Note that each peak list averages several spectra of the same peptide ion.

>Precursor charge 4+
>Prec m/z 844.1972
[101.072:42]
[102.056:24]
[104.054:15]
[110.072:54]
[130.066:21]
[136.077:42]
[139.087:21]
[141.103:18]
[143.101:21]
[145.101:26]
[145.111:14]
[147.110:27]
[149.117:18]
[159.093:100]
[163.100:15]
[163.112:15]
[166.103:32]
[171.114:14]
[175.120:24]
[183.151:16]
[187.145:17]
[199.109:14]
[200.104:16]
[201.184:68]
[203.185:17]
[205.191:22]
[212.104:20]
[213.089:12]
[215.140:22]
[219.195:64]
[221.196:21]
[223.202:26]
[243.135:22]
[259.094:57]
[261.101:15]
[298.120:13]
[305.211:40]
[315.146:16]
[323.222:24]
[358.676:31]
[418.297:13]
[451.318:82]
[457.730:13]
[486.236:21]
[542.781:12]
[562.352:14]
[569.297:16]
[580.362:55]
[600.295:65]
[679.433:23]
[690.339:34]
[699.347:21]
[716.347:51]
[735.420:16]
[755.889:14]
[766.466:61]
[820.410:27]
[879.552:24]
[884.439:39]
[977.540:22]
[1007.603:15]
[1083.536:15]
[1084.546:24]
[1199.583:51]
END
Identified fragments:
159.093  imm. W
451.318  y1
600.295  b8²⁺
766.466  y4
580.362  y2
110.072  imm. H
1199.583  b8
716.347  b3
101.072  imm. Q
305.211  intact tag
884.439  b13²⁺
690.339  b10-H2O²⁺
358.676  b3²⁺
820.410  b12²⁺
1084.546  b7
879.552  y5
102.056  imm. E
679.433  y3
215.140  TL internal
243.135  LE internal
699.347  b10²⁺
486.236  b6²⁺
212.104  NP internal
187.145  TL-CO internal
200.104  AQ internal
569.297  PTLEQ internal
315.146  QW internal
1007.603  y6
562.352  y2-H2O
171.114  GI internal
199.109  PT internal
755.889  b11²⁺
457.730  b5²⁺
213.089  DP internal
542.781  b7²⁺
Best match: [iTRAQ8plex]-C[Carbamidomethyl]HNPTGIDPTLEQWQTLAQLSVEK[iTRAQ8plex]
Confidence: 99%
Alternative assignments: none
Modifications: an iTRAQ 8-plex tag on the N-terminus, carbamidomethylation on C1 and an iTRAQ 8-plex tag on K24; Theoretical neutral mass: 3372.7597 Da; Share of listed intensity explained: 61%; Bond coverage: 15 of 23

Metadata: Organism of origin: Escherichia coli. MS2 fragmentation method: HCD.